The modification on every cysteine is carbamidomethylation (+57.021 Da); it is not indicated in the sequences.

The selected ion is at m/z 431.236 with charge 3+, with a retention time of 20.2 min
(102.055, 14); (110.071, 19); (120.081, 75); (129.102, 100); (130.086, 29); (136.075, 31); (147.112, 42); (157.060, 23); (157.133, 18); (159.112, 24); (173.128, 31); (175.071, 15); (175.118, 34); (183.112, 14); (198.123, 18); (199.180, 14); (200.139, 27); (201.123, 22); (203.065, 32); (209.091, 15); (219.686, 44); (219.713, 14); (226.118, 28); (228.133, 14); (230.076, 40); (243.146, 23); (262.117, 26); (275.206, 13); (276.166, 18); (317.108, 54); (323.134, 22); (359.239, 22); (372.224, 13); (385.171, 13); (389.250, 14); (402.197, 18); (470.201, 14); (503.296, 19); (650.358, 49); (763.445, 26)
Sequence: VSDNLIFNNKK (90%)
Modifications: none
Monoisotopic mass: 1290.6932 Da
Intensity explained: 42%
Bond coverage: 6 of 10
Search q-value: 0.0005
From protein: Inosine-5'-monophosphate dehydrogenase (PF3D7_0920800, Q8I2U5)
Location: 497-507
Neutral mass: 1290.686 Da
Order taken from the database: V1-L5
Peak identities: [(120.081, "imm. F"), (129.102, "y1-H2O"), (130.086, "y1-NH3"), (147.112, "y1"), (159.112, "a2"), (275.206, "y2"), (317.108, "int. SDN"), (372.224, "y3-NH3"), (389.250, "y3"), (503.296, "y4"), (650.358, "y5"), (763.445, "y6")]

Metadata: Sample organism: Plasmodium falciparum 3D7. Recorded for this sample: genotype: episomal PfRbx1-myc expression; treatment: Myc-Trap immunoprecipitation; extract: anti-Myc immunoprecipitate eluate. Digested with trypsin. The mass spectrometer used was Q Exactive HF, with HCD as the fragmentation method.